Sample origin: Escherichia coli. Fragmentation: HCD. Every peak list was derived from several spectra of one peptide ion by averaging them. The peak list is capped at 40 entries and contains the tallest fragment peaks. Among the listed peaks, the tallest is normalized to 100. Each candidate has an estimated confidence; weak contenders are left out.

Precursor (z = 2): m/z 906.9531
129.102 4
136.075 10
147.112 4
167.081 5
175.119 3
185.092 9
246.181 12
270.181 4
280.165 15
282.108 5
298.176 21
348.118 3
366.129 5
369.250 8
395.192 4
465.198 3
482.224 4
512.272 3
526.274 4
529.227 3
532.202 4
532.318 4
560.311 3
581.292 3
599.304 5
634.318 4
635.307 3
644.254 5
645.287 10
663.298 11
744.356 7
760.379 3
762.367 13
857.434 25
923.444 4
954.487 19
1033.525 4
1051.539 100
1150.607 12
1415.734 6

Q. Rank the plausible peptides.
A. YSDPSIVPPPPAWQMK
Assignment confidence: high

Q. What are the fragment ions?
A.
- 129.102: y1-H2O
- 136.075: immonium Y
- 147.112: y1
- 167.081: int PS-H2O
- 185.092: int PS
- 280.165: int PSI-H2O
- 298.176: int PSI
- 348.118: b3-H2O
- 366.129: b3
- 526.274: y9++
- 532.202: b5-H2O
- 635.307: a6
- 645.287: b6-H2O
- 663.298: b6
- 744.356: b7-H2O
- 760.379: y6
- 762.367: b7
- 857.434: y7
- 954.487: y8
- 1051.539: y9

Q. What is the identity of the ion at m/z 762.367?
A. Identity of m/z 762.367: b7 - the first 7 residues (YSDPSIV), charge 1+.

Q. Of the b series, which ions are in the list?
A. b3, b6 and b7.

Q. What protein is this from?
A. Cytochrome b561 homolog 1 (yodB, P76345), residues 67 to 82.

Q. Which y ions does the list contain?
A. y1, y6, y7, y8 and y9.